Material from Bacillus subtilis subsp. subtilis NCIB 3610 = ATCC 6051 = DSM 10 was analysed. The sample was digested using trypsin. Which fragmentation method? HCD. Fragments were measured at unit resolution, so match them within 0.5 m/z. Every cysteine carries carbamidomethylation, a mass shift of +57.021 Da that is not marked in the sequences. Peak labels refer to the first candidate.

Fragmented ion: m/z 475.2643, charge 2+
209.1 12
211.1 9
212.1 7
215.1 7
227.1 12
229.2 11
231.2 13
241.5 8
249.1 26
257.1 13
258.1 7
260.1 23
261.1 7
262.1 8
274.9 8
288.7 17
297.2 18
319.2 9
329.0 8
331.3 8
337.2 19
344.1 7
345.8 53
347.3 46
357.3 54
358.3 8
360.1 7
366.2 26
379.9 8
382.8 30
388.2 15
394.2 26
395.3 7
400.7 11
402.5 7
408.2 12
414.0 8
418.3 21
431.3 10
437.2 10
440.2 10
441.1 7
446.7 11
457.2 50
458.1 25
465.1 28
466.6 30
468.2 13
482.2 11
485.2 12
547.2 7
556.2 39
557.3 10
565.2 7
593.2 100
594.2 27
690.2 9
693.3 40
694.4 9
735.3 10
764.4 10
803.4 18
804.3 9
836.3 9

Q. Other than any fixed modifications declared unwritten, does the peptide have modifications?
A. No, nothing to report.

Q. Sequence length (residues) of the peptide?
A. It contains 10 residues.

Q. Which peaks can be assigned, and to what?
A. 257.1: b4 | 260.1: y2 | 345.8: b8++ | 347.3: y6++ | 357.3: y3 | 358.3: y3 13C | 382.8: y7++ | 394.2: b5 | 395.3: b5 13C | 418.3: y8++ | 446.7: y9++ | 465.1: b6 | 468.2: y4-NH3 | 485.2: y4 | 556.2: y5 | 557.3: y5 13C | 565.2: a7 | 593.2: b7 | 594.2: b7 13C | 690.2: b8 | 693.3: y6 | 694.4: y6 13C | 764.4: y7 | 803.4: b9 | 804.3: b9 13C

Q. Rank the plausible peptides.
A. GGAAHAQPIK
Assignment confidence: 99%

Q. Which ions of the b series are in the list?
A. b4, b5, b6, b7, b8 and b9.

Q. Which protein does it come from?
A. Glucose-6-phosphate 1-dehydrogenase (zwf, P54547), residues 394 to 403.

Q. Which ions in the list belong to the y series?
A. y2, y3, y4, y5, y6, y7, y8 and y9.

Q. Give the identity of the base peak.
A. m/z 593.2: b7, the first 7 residues (GGAAHAQ), charge 1+.